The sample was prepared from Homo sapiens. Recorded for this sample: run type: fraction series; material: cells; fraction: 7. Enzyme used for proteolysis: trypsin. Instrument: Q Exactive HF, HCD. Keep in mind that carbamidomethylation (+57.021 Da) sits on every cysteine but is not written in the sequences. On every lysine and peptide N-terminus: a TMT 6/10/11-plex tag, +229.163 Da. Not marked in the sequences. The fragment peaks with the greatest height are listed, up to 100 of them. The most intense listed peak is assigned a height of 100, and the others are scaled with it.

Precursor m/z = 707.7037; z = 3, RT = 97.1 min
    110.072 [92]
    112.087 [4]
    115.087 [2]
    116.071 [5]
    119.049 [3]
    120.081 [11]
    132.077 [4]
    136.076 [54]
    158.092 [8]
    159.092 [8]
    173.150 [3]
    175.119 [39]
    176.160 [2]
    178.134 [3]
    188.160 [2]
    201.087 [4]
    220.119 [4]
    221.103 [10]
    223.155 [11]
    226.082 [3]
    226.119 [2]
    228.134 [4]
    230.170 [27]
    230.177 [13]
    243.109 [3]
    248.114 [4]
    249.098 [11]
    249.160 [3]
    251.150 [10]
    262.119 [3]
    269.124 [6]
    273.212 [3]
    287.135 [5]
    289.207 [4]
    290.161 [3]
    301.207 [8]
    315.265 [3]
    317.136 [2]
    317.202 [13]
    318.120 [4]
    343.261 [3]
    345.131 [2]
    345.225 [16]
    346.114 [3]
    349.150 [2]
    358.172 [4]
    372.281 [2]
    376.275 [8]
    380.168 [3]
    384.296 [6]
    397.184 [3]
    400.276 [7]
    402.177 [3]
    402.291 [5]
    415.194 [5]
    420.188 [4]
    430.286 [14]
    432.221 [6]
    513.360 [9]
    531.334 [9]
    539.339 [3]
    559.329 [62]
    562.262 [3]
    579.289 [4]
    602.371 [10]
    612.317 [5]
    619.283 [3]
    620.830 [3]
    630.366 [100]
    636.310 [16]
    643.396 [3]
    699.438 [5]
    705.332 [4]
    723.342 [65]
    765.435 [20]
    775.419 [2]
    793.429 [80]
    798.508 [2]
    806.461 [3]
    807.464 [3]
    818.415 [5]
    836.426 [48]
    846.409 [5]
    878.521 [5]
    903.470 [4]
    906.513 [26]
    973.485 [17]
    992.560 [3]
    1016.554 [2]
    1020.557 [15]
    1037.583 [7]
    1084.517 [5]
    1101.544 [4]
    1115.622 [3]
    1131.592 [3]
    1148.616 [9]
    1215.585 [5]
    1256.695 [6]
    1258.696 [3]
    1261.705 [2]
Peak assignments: [(175.119, "y1 +R"), (432.221, "y4 +GAE"), (579.289, "y5 +F"), (636.310, "y6 +G"), (723.342, "y7 +S"), (836.426, "y8 +L"), (973.485, "y9 +H"), (1101.544, "y10 +Q"), (1215.585, "y11 +N"), (846.409, "y15^2"), (317.202, "b1 +S"), (430.286, "b2 +L"), (559.329, "b3 +E"), (630.366, "b4 +A"), (793.429, "b5 +Y"), (906.513, "b6 +L"), (1020.557, "b7 +N"), (1148.616, "b8 +Q"), (158.092, "y1-NH3"), (287.135, "y2-NH3"), (358.172, "y3-NH3"), (415.194, "y4-NH3"), (562.262, "y5-NH3"), (619.283, "y6-NH3"), (705.332, "y7-H2O"), (818.415, "y8-H2O"), (1084.517, "y10-NH3"), (775.419, "b5-H2O"), (1131.592, "b8-NH3"), (289.207, "a1"), (402.291, "a2"), (531.334, "a3"), (602.371, "a4"), (765.435, "a5"), (878.521, "a6"), (992.560, "a7"), (201.087, "EA internal"), (223.155, "HL-CO internal"), (228.134, "LN internal"), (243.109, "NQ internal"), (251.150, "HL internal"), (262.119, "GFG internal"), (349.150, "SGFG internal"), (380.168, "NQH internal"), (110.072, "imm. H"), (112.087, "imm. R-NH3"), (120.081, "imm. F"), (136.076, "imm. Y"), (230.170, "cleaved tag")]
Interpretation: SLEAYLNQHLSGFGAER
Match confidence: almost certain
Mods: only the fixed ones; Error: +1.8 ppm; Matched intensity: 79%; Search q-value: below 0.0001; From protein: Acyl-CoA dehydrogenase family member 11 (ACAD11, Q709F0); Position in protein: 24-40